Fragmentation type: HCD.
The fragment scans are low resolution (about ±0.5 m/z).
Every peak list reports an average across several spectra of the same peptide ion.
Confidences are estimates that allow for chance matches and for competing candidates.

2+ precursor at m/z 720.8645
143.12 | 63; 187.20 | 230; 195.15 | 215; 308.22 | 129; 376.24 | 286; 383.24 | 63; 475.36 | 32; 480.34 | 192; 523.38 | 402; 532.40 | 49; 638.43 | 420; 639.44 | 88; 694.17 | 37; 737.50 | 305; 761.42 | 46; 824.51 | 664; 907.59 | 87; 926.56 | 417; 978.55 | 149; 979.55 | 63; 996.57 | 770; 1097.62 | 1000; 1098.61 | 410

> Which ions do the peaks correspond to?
{"y(4)": 376.24, "y(5) +F": 523.38, "y(6) +D": 638.43, "y(7) +V": 737.50, "y(8) +S": 824.51, "y(10) +AT": 996.57, "y(11) +T": 1097.62, "y(9)-H2O": 907.59, "y(10)-H2O": 978.55, "y(6) 13C": 639.44, "y(11) 13C": 1098.61}

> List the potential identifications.
ETITATSVDFTGAK - high